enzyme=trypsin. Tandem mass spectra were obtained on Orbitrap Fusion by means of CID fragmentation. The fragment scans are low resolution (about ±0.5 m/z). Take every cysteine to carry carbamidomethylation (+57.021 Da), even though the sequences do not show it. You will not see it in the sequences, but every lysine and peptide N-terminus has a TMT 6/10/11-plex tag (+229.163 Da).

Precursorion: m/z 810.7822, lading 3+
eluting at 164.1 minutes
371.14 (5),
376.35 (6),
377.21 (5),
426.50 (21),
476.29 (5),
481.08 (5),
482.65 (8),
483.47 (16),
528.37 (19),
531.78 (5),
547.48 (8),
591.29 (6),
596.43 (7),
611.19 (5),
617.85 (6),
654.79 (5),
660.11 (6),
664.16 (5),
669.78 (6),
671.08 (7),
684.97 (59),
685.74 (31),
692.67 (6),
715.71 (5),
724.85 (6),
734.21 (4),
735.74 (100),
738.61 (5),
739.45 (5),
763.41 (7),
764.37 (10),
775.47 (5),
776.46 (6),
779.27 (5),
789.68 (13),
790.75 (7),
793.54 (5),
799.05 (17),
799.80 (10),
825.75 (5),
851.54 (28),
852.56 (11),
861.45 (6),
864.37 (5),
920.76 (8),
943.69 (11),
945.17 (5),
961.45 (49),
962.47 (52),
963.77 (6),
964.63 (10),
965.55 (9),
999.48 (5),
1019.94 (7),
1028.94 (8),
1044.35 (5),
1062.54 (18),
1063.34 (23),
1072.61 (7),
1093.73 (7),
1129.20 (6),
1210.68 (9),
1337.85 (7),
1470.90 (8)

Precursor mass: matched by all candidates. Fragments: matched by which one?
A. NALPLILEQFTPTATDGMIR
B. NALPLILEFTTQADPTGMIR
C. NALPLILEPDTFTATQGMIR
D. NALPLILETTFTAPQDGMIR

It is A, NALPLILEQFTPTATDGMIR. The counts of b and y ions that match are 19 for A, 12 for B, 12 for C and 12 for D.

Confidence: 99%
Annotation: b6++ 426.50; y4 476.29; b3 528.37; y10++ 531.78; y5 591.29; b10++ 684.97; y13-H2O++ 724.85; b11++ 735.74; y7 763.41; b6 851.54; b6 iso1 852.56; y8 864.37; b15++ 920.76; y9 961.45; b7 964.63; y10 1062.54; b18-H2O++ 1063.34; b8 1093.73